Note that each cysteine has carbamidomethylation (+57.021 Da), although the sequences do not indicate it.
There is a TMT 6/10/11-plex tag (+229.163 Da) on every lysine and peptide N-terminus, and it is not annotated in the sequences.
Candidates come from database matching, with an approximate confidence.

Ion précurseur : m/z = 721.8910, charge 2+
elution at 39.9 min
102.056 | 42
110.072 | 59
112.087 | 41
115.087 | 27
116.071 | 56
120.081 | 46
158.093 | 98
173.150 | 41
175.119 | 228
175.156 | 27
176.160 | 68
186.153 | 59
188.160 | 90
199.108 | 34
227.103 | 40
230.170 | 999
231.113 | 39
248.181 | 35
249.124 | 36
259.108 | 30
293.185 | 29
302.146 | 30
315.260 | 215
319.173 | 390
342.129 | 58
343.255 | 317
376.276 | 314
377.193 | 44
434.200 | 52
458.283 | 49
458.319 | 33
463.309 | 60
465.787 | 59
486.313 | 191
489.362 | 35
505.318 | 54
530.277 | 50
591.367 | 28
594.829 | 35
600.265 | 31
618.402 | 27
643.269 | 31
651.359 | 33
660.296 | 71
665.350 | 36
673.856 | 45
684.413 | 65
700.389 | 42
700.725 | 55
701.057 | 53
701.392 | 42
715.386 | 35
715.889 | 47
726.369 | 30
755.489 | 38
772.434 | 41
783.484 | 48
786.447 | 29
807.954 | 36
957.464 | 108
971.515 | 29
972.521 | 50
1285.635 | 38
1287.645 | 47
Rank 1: LE(me)PTVPEDSGR
Est. probability: 90%
Mods: methylation on E2
Mass error: +4.1 ppm
Share of listed intensity explained: 58%
Protein match: Basement membrane-specific heparan sulfate proteoglycan core protein (Hspg2, Q05793)
Protein positions: 2673-2683
Species: Mus musculus
Neutral mass: 1441.767 Da
Order not shown by the fragments: P3-T4, P6-E7, S9-G10
Ions assigned:
mz,ion
175.119,y1
319.173,y3
434.200,y4
660.296,y6
957.464,y9
343.255,b1
486.313,b2
684.413,b4
783.484,b5
158.093,y1-NH3
302.146,y3-NH3
643.269,y6-NH3
315.260,a1
458.319,a2
755.489,a5
342.129,internal-PED
102.056,imm. E
112.087,imm. R-NH3
230.170,whole tag

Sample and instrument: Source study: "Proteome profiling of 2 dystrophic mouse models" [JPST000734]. The sample analysed here came from Mus musculus. The peptides come from proteins digested with trypsin. Peptides were fragmented with HCD and the spectra were recorded on Q Exactive.